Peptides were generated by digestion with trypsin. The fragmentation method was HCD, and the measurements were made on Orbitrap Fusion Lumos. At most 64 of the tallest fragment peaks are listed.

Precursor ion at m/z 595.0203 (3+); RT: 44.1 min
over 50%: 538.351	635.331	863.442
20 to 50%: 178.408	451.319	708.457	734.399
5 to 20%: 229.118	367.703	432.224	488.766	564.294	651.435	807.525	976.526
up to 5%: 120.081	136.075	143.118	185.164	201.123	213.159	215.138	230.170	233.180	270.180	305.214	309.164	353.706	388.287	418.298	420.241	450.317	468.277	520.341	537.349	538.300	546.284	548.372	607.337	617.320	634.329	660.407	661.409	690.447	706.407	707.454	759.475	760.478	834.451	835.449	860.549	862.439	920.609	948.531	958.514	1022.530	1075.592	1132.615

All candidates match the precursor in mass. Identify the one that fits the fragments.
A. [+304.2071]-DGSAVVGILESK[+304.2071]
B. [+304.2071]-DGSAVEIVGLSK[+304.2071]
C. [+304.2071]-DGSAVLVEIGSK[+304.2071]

Choose B, [+304.2071]-DGSAVEIVGLSK[+304.2071]. b and y ions matched: 6 for A, 14 for B and 8 for C.

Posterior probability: 99%
Peak labels:
mz,ion
185.164,internal-IV-CO
201.123,internal-LS
213.159,internal-IV
229.118,internal-VE
270.180,internal-IVG
305.214,tag ion
420.241,b1
451.319,y1
520.341,y2-H2O
538.351,y2
546.284,b3-H2O
564.294,b3
607.337,a4
617.320,b4-H2O
635.331,b4
651.435,y3
690.447,y4-H2O
706.407,a5
708.457,y4
734.399,b5
807.525,y5
835.449,a6
863.442,b6
920.609,y6
948.531,a7
958.514,b7-H2O
976.526,b7
1075.592,b8
1132.615,b9